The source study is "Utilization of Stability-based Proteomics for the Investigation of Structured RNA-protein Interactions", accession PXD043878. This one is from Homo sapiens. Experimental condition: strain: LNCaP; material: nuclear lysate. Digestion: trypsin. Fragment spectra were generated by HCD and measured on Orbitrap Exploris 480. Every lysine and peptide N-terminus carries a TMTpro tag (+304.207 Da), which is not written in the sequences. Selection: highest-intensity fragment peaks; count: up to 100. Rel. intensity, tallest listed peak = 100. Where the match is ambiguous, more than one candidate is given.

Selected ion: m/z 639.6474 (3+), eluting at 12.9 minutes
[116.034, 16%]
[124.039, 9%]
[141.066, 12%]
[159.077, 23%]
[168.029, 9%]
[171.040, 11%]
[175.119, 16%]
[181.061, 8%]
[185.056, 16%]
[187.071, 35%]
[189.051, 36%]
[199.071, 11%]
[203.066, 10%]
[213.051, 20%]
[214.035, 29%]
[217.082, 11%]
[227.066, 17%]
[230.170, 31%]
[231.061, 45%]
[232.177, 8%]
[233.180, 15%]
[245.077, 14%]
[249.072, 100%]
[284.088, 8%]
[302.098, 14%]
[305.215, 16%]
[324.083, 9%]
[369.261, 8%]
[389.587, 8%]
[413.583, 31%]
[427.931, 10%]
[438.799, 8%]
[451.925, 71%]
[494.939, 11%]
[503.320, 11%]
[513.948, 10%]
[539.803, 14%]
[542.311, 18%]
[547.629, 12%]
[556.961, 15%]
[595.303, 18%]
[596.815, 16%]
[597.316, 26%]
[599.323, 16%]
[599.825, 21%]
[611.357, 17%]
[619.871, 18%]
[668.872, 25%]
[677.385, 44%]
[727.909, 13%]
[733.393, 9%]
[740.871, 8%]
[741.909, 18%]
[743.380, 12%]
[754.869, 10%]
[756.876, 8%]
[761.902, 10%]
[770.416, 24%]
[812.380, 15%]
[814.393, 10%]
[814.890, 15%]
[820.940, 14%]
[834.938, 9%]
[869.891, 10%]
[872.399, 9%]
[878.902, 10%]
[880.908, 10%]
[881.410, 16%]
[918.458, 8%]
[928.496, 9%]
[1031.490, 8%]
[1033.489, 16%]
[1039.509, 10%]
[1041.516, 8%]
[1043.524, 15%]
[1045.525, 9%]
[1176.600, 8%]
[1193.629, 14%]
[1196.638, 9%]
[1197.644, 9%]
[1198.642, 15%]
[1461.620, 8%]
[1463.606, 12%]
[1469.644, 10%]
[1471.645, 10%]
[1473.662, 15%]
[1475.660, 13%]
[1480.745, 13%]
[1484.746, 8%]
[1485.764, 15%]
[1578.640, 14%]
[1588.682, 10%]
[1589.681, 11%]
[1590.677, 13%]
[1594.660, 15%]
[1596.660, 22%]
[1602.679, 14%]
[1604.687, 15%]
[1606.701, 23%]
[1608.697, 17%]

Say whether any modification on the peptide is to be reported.
No, nothing to report.

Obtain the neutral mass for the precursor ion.
That works out to 1915.920 Da: (m/z − 1.00728) × 3.

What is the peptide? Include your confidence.
KRETDDEGEDD (near certain)

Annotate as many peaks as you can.
116.034 y1-H2O, 231.061 y2-H2O, 249.072 y2, 284.088 internal DEG-H2O, 302.098 internal DEG, 305.215 intact tag, 369.261 b1^2, 438.799 b2-NH3^2, 503.320 b3-NH3^2, 611.357 b5-NH3^2, 619.871 b5^2, 668.872 b6-NH3^2, 677.385 b6^2, 733.393 b7-NH3^2, 741.909 b7^2, 761.902 b8-NH3^2, 770.416 b8^2, 834.938 b9^2

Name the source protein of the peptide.
Acidic leucine-rich nuclear phosphoprotein 32 family member B (ANP32B, Q92688), residues 241 to 251.

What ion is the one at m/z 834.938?
m/z 834.938 is b9^2: the first 9 residues (KRETDDEGE), charge 2+.

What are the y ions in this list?
y2.